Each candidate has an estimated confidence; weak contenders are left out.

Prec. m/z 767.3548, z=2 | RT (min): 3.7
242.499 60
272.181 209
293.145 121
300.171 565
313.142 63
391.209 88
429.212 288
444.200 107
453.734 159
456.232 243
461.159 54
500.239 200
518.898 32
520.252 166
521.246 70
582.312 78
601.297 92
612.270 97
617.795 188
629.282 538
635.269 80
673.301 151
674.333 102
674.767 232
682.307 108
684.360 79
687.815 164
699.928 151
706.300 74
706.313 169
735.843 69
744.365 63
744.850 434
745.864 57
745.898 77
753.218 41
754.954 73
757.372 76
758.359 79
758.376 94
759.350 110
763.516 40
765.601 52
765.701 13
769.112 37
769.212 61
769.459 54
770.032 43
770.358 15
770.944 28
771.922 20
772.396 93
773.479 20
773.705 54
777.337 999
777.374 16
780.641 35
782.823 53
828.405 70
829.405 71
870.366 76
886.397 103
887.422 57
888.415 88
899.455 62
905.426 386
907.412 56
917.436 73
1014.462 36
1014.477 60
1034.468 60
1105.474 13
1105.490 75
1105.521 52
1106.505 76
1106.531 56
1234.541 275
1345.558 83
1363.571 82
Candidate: (cam)-LEEAEKAADESER (confidence 80%)
Fragment annotation: 635.269 [y5] | 706.300 [y6 +A] | 777.337 [y7 +A] | 905.426 [y8 +K] | 1034.468 [y9 +E] | 1105.521 [y10 +A] | 1234.541 [y11 +E] | 1363.571 [y12 +E] | 682.307 [y12 2+] | 500.239 [b4] | 629.282 [b5 +E] | 757.372 [b6 +K] | 828.405 [b7 +A] | 899.455 [b8 +A] | 1014.477 [b9 +D] | 887.422 [y8-H2O] | 888.415 [y8-NH3] | 673.301 [y12-H2O 2+] | 758.359 [p-H2O 2+] | 829.405 [b7 iso1] | 1106.531 [y10 iso1]

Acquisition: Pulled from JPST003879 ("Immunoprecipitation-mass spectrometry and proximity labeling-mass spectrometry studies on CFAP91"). Source organism: Mus musculus. The proteins were cleaved with trypsin.